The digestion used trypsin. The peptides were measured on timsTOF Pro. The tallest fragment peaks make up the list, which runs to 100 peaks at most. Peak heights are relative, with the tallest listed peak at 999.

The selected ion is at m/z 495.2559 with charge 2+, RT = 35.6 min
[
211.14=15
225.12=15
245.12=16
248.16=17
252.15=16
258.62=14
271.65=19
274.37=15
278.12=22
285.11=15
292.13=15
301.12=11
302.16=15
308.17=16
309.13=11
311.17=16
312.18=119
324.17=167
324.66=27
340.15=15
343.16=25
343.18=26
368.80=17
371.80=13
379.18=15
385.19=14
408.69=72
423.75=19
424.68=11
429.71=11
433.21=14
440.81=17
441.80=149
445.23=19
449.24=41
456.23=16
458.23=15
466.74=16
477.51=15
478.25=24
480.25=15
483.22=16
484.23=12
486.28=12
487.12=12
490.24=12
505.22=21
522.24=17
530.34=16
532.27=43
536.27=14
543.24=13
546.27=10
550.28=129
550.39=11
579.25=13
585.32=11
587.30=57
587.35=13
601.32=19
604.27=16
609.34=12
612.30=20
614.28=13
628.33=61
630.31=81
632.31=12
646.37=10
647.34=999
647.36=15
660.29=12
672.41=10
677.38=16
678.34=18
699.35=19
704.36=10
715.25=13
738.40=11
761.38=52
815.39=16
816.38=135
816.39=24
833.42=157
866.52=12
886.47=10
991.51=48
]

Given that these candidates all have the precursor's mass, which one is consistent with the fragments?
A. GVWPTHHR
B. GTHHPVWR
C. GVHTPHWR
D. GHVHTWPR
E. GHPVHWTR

A fits best. Per candidate, the matched b and y ions number 10 for A, 2 for B, 3 for C, 3 for D and 2 for E.

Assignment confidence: almost certain, 99%
Assignments:
ion	m/z
y2	312.18
y3	449.24
y4	550.28
y5	647.34
y5++	324.17
y6	833.42
y7++	466.74
b3	343.18
b6	678.34
b7	815.39
y4-H2O	532.27
y5-NH3	630.31
y6-NH3	816.39
y6-NH3++	408.69
y7-NH3++	458.23
int(WPT)	385.19